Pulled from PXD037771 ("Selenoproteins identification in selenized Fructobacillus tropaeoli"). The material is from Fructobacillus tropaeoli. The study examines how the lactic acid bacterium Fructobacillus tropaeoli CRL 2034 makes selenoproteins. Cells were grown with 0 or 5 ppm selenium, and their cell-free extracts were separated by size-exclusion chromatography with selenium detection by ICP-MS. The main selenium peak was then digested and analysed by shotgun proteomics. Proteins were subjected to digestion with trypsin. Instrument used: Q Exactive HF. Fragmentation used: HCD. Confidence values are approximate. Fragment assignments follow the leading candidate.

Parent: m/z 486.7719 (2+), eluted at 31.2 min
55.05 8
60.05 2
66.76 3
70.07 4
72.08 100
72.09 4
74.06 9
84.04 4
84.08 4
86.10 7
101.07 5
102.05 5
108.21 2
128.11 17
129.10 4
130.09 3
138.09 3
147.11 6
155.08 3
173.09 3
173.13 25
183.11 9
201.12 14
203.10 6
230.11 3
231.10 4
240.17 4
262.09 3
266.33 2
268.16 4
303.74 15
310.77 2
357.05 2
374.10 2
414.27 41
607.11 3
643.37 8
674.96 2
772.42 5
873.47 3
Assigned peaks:
  147.11 y1 +K
  414.27 y4 +PGI
  643.37 y6 +TQ
  772.42 y7 +E
  873.47 y8 +T
  201.12 b2 +VT
  129.10 y1-18
  130.09 y1-17
  183.11 b2-18
  173.13 a2
  155.08 int(PG)
  203.10 int(TE-28)
  230.11 int(TQ)
  231.10 int(TE)
  268.16 int(PGI)
  70.07 P immonium
  72.08 V immonium
  74.06 T immonium
  84.04 E-18 immonium
  84.08 K-17 immonium
  86.10 L/I immonium
  101.07 Q immonium
  102.05 E immonium
Call: VTETQPGIK
ID confidence: confident
Lower-ranked matches: none
Modifications: none
Molecular formula: C42H73N11O15
Monoisotopic mass: 971.5288 Da
Backbone bonds with an ion: 5 of 8
Source protein: Elongation factor P (efp, A0A3F3H0B9)